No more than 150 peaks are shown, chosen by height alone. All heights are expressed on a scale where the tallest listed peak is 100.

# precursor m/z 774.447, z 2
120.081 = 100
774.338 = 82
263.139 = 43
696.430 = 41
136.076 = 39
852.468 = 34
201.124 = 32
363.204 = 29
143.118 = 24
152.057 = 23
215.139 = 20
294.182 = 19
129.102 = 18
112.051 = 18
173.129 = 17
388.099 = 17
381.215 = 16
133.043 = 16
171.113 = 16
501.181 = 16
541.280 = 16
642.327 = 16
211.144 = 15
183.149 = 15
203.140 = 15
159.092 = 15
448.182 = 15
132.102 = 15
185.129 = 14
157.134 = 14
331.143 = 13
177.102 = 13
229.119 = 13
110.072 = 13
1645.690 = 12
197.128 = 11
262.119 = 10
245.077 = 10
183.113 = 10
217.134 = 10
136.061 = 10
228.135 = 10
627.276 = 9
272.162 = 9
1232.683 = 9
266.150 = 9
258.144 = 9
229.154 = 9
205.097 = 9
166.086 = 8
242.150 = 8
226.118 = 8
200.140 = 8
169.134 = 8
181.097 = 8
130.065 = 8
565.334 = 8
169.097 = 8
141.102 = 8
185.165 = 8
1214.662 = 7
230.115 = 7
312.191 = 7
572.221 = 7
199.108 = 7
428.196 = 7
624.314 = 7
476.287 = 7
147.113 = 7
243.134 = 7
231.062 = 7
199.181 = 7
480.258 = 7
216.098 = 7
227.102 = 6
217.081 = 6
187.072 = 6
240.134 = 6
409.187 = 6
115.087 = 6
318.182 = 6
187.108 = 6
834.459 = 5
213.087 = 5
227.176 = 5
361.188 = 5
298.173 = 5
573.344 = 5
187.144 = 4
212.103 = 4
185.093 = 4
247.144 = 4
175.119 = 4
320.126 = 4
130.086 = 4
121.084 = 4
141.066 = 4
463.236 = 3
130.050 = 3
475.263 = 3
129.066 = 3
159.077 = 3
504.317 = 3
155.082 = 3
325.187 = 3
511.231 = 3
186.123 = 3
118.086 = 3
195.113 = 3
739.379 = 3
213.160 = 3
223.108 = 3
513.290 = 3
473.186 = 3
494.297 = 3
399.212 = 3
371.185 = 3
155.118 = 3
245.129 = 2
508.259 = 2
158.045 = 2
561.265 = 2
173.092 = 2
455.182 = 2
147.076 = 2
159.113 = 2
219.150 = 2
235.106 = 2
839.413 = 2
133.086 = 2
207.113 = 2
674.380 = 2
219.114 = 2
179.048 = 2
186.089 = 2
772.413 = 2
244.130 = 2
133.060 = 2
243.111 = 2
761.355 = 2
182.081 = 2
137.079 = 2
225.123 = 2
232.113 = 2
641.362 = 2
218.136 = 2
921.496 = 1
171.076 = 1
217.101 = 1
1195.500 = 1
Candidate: IGC[Carbamidomethyl]PLTPLPPVSIAI 0.99
Species: Mus musculus
Neutral mass: 1546.879 Da
Order not fixed by the main ion series: I1-G2, P9-I13
Fragment ions:
mz,ion
132.10,y1
133.04,imm C(cam)
143.12,a2
171.11,b2
185.13,y2-H2O
203.14,y2
331.14,b3
428.20,b4
541.28,b5
624.31,b6-H2O
642.33,b6
696.43,y7
739.38,b7
834.46,b8-H2O
852.47,b8
1214.66,b12-H2O

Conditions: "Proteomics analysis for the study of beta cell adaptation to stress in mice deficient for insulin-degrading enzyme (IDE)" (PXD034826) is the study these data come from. Sample species: Mus musculus. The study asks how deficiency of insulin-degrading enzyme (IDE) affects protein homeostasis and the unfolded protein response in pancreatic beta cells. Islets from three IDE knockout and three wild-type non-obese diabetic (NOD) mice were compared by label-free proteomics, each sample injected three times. Sample details: strain: NOD; material: pancreatic islets. Proteolytic enzyme: trypsin. Tandem mass spectra were obtained on timsTOF. Peaks come from MaxQuant's processed lists, in which most multiply charged fragments are given as 1+.